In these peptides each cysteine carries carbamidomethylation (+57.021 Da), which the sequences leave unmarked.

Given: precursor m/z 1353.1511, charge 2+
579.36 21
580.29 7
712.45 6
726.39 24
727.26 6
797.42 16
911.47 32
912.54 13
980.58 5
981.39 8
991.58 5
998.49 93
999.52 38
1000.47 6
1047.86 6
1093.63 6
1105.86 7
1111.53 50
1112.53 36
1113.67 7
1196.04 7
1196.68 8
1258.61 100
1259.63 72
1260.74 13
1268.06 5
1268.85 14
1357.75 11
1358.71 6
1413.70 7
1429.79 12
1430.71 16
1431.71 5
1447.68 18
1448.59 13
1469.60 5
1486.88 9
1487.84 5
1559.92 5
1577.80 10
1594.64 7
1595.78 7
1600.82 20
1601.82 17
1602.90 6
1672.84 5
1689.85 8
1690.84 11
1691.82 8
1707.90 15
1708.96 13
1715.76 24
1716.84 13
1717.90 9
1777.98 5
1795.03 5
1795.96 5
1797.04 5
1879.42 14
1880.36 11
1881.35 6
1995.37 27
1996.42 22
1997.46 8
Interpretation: NSLLGQVDYDNEVFLSNAFFQER
Estimated confidence: 99%
Formula: C121H177N31O40
Monoisotopic mass: 2704.2769 Da
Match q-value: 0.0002
Source protein: Putative extracellular serine protease (Bd0376, Q6MQT4)
Order taken from the database: N1-L3, L4-V7, D8-Y9, F20-R23
Assignments: 579.36 y4, 726.39 y5, 797.42 y6, 911.47 y7, 998.49 y8, 1111.53 y9, 1258.61 y10, 1357.75 y11, 1486.88 y12, 1600.82 y13, 1715.76 y14, 1196.04 y20^2, 712.45 b7, 1447.68 b13, 1594.64 b14, 1707.90 b15, 1795.03 b16, 980.58 y8-18, 981.39 y8-17, 1093.63 y9-18, 1429.79 b13-18, 1430.71 b13-17, 1577.80 b14-17, 1689.85 b15-18, 1690.84 b15-17, 1777.98 b16-17, 580.29 y4 isotope, 727.26 y5 isotope, 912.54 y7 isotope, 999.52 y8 isotope, 1112.53 y9 isotope, 1259.63 y10 isotope, 1358.71 y11 isotope, 1431.71 b13-17 isotope, 1448.59 b13 isotope, 1487.84 y12 isotope, 1595.78 b14 isotope, 1601.82 y13 isotope, 1691.82 b15-17 isotope, 1708.96 b15 isotope, 1716.84 y14 isotope, 1795.96 b16 isotope

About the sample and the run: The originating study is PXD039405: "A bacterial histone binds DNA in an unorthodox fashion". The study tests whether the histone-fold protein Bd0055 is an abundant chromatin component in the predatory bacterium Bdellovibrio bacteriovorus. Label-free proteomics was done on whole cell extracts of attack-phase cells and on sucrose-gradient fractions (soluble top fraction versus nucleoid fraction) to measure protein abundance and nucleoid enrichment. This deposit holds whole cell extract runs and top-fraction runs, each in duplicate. Sample conditions: organism: Bdellovibrio bacteriovorus; material: cells; extract: sucrose gradient top fraction (soluble cytosolic proteins); method: LTQ Orbitrap Velos, CID, 120 min stepped gradient. Peptides were generated by digestion with trypsin. The experiment used CID for fragmentation. Fragment masses are of low resolution, good to about 0.5 m/z.